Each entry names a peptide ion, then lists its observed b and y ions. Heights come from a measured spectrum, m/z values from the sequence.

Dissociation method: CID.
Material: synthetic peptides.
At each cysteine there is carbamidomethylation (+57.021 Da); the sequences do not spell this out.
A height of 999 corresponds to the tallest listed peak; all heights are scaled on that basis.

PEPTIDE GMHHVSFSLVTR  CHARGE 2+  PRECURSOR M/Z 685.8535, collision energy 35
276.167 30 y2
326.128 140 b3
375.235 40 y3
405.229 10 y7^2+
454.764 30 y8^2+
463.187 180 b4
488.319 40 y4
498.740 10 b9^2+
523.293 240 y9^2+
548.274 10 b10^2+
562.255 599 b5
575.351 110 y5
591.823 659 y10^2+
598.798 30 b11^2+
649.287 120 b6
657.343 50 y11^2+
722.420 140 y6
796.356 50 b7
809.452 999 y7
883.388 20 b8
908.520 759 y8
996.472 20 b9
1045.579 619 y9
1095.540 50 b10
1182.638 10 y10
1196.588 20 b11

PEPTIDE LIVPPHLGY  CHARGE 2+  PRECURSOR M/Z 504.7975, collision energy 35
182.081 50 y1
227.175 589 b2
326.244 350 b3
342.179 30 y6^2+
391.713 290 y7^2+
414.261 40 b8^2+
423.297 20 b4
448.255 20 y8^2+
489.246 20 y4
586.298 20 y5
683.351 999 y6
782.420 719 y7
827.514 70 b8

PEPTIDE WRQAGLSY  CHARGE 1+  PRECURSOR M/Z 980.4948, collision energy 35
343.188 879 b2
382.197 20 y3
439.219 90 y4
471.246 290 b3
510.256 40 y5
542.283 180 b4
599.305 300 b5
638.314 130 y6
712.389 589 b6
794.416 210 y7
799.421 999 b7

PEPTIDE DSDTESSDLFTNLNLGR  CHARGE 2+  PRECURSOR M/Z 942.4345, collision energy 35
318.093 10 b3
345.224 100 y3
419.141 30 b4
459.267 320 y4
524.301 10 y9^2+
548.183 80 b5
572.352 270 y5
625.330 20 y11^2+
635.216 70 b6
668.846 30 y12^2+
686.394 450 y6
722.247 60 b7
733.368 30 y13^2+
783.892 90 y14^2+
787.442 999 y7
837.274 140 b8
841.405 30 y15^2+
884.921 40 y16^2+
934.510 889 y8
950.359 80 b9
1047.595 250 y9
1097.427 420 b10
1162.621 270 y10
1198.475 210 b11
1249.654 240 y11
1312.518 120 b12
1336.686 370 y12
1425.602 290 b13
1465.728 70 y13
1539.645 80 b14
1566.776 10 y14
1652.729 260 b15
1709.750 40 b16

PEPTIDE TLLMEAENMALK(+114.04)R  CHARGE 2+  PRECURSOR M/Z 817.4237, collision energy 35
328.223 170 b3
417.257 470 y2
423.734 10 y6^2+
459.264 70 b4
488.256 20 y7^2+
523.774 20 y8^2+
530.341 500 y3
588.306 160 b5
601.378 619 y4
653.816 360 y10^2+
659.343 140 b6
710.358 999 y11^2+
730.368 40 b12^2+
732.419 380 y5
766.900 50 y12^2+
788.386 150 b7
846.461 559 y6
902.429 140 b8
975.504 519 y7
1033.469 200 b9
1046.541 689 y8
1104.506 170 b10
1175.584 460 y9
1217.590 140 b11
1306.624 290 y10
1419.708 50 y11
1459.728 170 b12

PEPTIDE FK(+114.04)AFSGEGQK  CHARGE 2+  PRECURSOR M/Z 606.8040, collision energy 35
332.193 90 y3
390.214 210 b2
461.251 180 b3
518.257 80 y5
533.751 110 b9^2+
695.351 40 b5
752.373 310 b6
823.394 999 y8
881.415 60 b7
938.437 10 b8
1066.495 40 b9